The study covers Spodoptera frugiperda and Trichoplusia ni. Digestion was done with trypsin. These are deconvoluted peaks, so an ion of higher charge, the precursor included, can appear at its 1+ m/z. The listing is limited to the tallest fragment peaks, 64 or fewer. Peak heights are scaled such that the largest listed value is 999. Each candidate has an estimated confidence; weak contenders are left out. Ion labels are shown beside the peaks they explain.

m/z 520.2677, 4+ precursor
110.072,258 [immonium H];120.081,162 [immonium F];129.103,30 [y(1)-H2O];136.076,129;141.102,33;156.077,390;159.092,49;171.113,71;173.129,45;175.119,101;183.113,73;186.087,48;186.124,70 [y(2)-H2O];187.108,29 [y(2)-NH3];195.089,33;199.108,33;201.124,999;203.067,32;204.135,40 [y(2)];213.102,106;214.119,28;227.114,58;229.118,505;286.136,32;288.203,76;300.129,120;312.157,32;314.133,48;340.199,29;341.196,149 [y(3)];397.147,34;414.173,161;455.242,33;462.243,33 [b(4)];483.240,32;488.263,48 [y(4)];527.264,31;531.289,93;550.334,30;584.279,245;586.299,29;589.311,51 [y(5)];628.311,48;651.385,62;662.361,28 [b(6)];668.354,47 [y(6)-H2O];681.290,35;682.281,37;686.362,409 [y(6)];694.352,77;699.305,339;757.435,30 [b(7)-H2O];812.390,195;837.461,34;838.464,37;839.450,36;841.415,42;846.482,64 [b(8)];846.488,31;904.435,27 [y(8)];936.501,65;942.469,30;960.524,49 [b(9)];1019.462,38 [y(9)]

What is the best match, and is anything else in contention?
NPLHLSLANVDSMPTFHGK
Certainty: confident, 99%
Next best: n/a